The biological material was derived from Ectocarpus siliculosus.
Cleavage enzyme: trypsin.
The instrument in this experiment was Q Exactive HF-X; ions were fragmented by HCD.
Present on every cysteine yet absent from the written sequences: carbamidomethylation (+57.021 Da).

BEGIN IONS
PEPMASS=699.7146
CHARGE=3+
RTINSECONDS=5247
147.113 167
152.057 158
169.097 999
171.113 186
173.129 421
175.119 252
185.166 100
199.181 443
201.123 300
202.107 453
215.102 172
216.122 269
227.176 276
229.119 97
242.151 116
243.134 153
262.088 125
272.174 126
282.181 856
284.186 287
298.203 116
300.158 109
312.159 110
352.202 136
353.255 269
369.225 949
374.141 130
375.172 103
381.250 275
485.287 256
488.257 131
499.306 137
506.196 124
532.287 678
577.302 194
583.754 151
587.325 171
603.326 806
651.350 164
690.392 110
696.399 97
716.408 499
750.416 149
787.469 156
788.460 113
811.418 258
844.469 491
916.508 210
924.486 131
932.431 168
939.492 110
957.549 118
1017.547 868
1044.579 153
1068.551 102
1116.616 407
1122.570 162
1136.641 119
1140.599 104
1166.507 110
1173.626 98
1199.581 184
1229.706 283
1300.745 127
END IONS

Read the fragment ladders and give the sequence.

The uncharged mass of the precursor at m/z 699.7146 (3+) is 2096.122 Da.

y ladder, starting at 19.018 for water plus a proton, read from the C-terminus:
y1 175.119: +156.101 = R
y2 272.174: +97.055 = P
y3 369.225: +97.051 = P
y4 532.287: +163.062 = Y
y5 603.326: +71.039 = A
y6 716.408: +113.082 = L/I
y7 844.469: +128.061 = Q
y8 957.549: +113.080 = L/I
y9 1044.579: +87.030 = S
y10 1173.626: +129.047 = E
Mass difference, last y ion to MH+: 923.50 = a gap, left open

b ladder from the N-terminus, baseline proton = 1.007:
b2 227.176: +226.169 = maybe L/I + L/I
b(n) 696.399: +469.223 = a gap, left open
b(n) 811.418: +115.019 = D
b(n) 924.486: +113.068 = L/I

Result: {226.169}{469.223}DLESLQLAYPPR, incomplete where a mass is shown. Read L as L or I.

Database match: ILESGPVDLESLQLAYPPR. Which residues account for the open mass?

The gap of 226.169 is IL, calculated 226.168.
The gap of 469.223 is ESGPV, calculated 469.217.
Its calculated mass is 2096.115 Da, and the precursor gives 2096.122.

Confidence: firm, 99%
Peak identities: 175.119: y1, 199.181: a2, 227.176: b2, 272.174: y2, 352.202: y3-NH3, 369.225: y3, 532.287: y4, 587.325: y10 2+, 603.326: y5, 696.399: b7, 716.408: y6, 811.418: b8, 844.469: y7, 924.486: b9, 957.549: y8, 1044.579: y9, 1122.570: b11-H2O, 1140.599: b11, 1173.626: y10